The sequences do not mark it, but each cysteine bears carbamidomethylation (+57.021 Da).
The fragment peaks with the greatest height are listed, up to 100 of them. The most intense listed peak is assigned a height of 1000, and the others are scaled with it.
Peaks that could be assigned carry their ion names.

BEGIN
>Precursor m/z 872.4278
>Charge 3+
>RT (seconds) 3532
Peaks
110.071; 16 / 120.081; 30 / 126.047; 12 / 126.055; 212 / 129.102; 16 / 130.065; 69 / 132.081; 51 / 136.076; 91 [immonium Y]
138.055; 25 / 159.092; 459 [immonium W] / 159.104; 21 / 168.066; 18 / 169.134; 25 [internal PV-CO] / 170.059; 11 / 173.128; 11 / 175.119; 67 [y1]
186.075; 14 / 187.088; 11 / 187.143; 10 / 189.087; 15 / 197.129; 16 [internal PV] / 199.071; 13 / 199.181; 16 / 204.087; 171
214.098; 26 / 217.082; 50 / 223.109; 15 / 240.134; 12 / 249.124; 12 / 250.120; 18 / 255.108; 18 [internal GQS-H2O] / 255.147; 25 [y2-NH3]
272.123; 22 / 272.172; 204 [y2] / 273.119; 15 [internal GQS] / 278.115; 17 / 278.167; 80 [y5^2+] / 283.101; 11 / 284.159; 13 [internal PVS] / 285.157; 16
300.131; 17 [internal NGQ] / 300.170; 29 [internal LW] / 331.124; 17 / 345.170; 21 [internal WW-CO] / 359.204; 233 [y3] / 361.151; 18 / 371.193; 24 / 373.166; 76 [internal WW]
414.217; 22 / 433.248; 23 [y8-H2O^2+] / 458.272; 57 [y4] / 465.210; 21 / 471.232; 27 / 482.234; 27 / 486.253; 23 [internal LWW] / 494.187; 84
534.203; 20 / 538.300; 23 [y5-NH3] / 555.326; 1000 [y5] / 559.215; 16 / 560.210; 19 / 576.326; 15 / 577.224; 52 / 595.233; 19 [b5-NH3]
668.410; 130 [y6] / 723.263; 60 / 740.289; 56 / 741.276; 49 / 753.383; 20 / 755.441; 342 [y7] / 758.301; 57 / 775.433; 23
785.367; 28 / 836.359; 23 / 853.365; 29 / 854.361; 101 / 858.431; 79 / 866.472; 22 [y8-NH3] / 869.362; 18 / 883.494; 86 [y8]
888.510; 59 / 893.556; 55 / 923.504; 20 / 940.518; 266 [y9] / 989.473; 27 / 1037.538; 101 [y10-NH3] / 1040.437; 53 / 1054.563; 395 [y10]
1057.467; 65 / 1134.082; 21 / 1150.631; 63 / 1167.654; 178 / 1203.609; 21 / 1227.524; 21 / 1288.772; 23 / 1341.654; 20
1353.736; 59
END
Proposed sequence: (ac)-PETQNTTYLWWVNGQSLPVSPR
Estimated probability: 0.90
Close rivals: -
Modified residues: acetylation on the N-terminus
Chemical formula: C119H175N31O36
Monoisotopic mass: 2614.2816 Da
Backbone bonds with an ion: 10 of 21
Protein match: Cell adhesion molecule CEACAM8 (CEACAM8, P31997)
Protein positions: 169-190
Measured neutral mass: 2614.262 Da

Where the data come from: The origin of the sample is Homo sapiens. Dissociation method: HCD.